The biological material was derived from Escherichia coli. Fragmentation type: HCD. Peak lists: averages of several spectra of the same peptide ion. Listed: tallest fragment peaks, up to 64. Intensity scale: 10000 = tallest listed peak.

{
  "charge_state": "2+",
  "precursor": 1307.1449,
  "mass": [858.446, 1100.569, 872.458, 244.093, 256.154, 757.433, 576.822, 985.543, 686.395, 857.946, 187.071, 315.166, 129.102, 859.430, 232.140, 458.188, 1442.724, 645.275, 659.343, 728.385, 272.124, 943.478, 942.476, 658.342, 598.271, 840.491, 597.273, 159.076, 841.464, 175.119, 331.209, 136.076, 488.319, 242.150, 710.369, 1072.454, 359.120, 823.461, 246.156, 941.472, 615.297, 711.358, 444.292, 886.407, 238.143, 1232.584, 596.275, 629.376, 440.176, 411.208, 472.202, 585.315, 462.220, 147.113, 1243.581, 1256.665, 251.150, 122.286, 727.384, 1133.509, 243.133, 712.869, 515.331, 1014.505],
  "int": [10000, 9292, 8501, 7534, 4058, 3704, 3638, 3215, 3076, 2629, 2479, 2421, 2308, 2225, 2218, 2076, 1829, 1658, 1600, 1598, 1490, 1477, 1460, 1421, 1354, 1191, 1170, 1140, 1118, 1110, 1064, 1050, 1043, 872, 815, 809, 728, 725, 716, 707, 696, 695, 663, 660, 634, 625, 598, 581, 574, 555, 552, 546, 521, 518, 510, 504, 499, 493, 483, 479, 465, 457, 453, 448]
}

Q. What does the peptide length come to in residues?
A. 25 residues.

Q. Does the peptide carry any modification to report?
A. Yes, specifically oxidation on M1.

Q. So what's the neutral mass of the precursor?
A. 2612.275 Da, found by subtracting 1.00728 from the m/z and multiplying the difference by 2.

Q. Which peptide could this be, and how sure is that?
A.
  M[Oxidation]TDKTSLSYKDAGVDIDAGNALVGR | almost certain, 99%

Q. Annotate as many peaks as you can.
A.
136.08  immonium Y
159.08  int. DA-CO
175.12  y1
187.07  int. DA
232.14  y2
244.09  int. DAG
272.12  int. GVD
315.17  int. KDA
331.21  y3
444.29  y4
515.33  y5
629.38  y6
686.40  y7
757.43  y8
858.45  y17-H2O^2
872.46  y9
985.54  y10
1100.57  y11
1256.67  y13
1442.72  y15